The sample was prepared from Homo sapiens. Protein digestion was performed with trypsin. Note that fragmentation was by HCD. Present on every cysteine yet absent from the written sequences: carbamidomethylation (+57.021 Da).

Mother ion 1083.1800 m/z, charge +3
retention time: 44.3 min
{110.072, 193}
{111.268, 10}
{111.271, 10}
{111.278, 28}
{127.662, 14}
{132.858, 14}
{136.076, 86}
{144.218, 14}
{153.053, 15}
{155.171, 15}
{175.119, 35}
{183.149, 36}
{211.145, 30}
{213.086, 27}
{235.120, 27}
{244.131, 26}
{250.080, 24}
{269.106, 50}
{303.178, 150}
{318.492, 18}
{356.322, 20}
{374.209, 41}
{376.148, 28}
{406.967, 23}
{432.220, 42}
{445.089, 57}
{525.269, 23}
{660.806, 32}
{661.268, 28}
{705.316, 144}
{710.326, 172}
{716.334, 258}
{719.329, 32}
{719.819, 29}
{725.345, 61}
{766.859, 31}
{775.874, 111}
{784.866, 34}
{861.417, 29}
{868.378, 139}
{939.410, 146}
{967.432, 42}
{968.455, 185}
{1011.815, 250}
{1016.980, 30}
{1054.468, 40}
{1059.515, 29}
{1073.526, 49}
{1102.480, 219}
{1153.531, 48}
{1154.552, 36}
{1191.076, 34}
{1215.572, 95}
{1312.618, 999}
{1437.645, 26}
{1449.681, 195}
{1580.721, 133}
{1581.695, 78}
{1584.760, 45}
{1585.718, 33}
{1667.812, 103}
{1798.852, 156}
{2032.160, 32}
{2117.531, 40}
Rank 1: VDSGYRSAMSVQSSLVMHPIYAYGSEEQR, almost certain
PTMs: none
Elemental formula: C139H215N39O47S2
Theoretical neutral mass: 3246.5074 Da
Bonds covered: 16 of 28
Protein match: Glutaryl-CoA dehydrogenase, mitochondrial (GCDH, Q92947)
Protein positions: 133-161
Neutral mass: 3246.518 Da
Residues whose order the peaks leave open: V1-D2, S3-M9, Q12-L15, G24-E26
Assignments:
110.072: immonium H
136.076: immonium Y
175.119: y1
183.149: PI-CO internal
211.145: PI internal
235.120: HP internal
269.106: MH internal
303.178: y2
374.209: PIY internal
432.220: y3
705.316: y6
716.334: y12-H2O(2+)
719.329: b14-H2O(2+)
719.819: b14-NH3(2+)
725.345: y12(2+)
775.874: b15-H2O(2+)
784.866: b15(2+)
868.378: y7
939.410: y8
967.432: b9
968.455: b18(2+)
1011.815: y27(3+)
1016.980: b19(2+)
1054.468: b10
1073.526: b20(2+)
1102.480: y9
1153.531: b11
1215.572: y10
1312.618: y11
1437.645: b14-H2O
1449.681: y12
1580.721: y13
1667.812: b16
1798.852: b17